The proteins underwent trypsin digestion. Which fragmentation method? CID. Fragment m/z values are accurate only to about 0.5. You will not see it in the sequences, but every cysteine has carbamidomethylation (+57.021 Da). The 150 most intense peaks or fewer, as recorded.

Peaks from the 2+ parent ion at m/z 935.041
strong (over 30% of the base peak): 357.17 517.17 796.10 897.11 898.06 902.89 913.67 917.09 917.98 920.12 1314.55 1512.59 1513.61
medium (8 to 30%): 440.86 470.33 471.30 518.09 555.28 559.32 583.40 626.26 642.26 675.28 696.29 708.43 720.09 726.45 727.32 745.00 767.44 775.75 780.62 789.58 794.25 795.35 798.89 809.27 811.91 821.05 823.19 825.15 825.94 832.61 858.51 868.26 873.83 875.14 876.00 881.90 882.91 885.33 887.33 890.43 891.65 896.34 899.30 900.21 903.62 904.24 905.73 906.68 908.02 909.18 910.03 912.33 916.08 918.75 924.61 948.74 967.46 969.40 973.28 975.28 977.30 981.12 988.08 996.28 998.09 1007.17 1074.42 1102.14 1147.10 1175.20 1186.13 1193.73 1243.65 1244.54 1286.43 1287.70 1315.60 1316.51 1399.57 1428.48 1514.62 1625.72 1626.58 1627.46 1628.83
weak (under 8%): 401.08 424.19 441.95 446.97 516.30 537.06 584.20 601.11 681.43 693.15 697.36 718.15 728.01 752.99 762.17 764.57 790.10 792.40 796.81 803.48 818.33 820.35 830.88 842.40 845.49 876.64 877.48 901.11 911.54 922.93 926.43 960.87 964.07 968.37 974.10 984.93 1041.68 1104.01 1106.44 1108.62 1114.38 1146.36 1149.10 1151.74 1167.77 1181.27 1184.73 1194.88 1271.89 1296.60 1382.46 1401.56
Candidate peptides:
* EQLAIAEFAEALLIIPK (confidence 0.99)
Modifications: none; Calculated mass: 1868.0659 Da; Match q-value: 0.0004; Order not shown by the fragments: E1-I5, P16-K17
Fragment ions: 357.17 (y3) | 424.19 (b4-H2O) | 470.33 (y4) | 537.06 (b5-H2O) | 555.28 (b5) | 583.40 (y5) | 584.20 (y5 M+1) | 626.26 (b6) | 696.29 (y6) | 697.36 (y6 M+1) | 727.32 (a7) | 767.44 (y7) | 885.33 (b8-NH3) | 896.34 (y8) | 967.46 (y9) | 973.28 (b9) | 974.10 (b9 M+1) | 1114.38 (y10) | 1243.65 (y11) | 1286.43 (b12) | 1296.60 (y12-H2O) | 1314.55 (y12) | 1315.60 (y12 M+1) | 1382.46 (b13-NH3) | 1399.57 (b13) | 1512.59 (b14) | 1513.61 (b14 M+1) | 1625.72 (b15) | 1626.58 (b15 M+1)